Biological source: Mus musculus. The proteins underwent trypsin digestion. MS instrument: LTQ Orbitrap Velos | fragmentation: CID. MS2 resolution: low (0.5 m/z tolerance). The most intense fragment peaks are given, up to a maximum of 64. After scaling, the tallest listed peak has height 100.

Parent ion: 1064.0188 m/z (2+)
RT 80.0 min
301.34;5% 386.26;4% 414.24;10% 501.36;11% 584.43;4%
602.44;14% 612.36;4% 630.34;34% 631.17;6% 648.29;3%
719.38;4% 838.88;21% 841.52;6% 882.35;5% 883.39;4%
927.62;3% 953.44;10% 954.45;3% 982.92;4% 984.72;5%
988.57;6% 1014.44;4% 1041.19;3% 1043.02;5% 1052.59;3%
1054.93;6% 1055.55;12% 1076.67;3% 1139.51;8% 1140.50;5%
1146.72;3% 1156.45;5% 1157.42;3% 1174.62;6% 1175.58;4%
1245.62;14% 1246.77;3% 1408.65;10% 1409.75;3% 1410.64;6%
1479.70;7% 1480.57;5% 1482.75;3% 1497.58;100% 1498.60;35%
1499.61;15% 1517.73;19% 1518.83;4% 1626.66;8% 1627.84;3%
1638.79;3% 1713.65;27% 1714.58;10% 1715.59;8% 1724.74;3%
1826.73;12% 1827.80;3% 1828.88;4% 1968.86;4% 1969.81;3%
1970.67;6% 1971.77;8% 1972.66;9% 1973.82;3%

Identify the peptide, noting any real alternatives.
[TMT6plex]-AISEPNFSVAYANMC[Nethylmaleimide]R
Confidence in the match: 99%

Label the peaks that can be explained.
648.29: y4 | 719.38: y5 | 882.35: y6 | 953.44: y7 | 1139.51: y9 | 1497.58: y12 | 1626.66: y13 | 1713.65: y14 | 1826.73: y15 | 414.24: b2 | 501.36: b3 | 630.34: b4 | 841.52: b6 | 988.57: b7 | 1174.62: b9 | 1245.62: b10 | 1408.65: b11 | 1724.74: b14 | 612.36: b4-H2O | 1156.45: b9-H2O | 386.26: a2 | 602.44: a4 | 1054.93: prec-H2O^2+ | 954.45: y7 iso1 | 1140.50: y9 iso1 | 1157.42: b9-H2O iso1 | 1175.58: b9 iso1 | 1246.77: b10 iso1 | 1409.75: b11 iso1 | 1498.60: y12 iso1 | 1627.84: y13 iso1 | 1714.58: y14 iso1 | 1827.80: y15 iso1

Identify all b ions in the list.
b2, b3, b4, b6, b7, b9, b10, b11 and b14.

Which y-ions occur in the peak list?
y4, y5, y6, y7, y9, y12, y13, y14 and y15.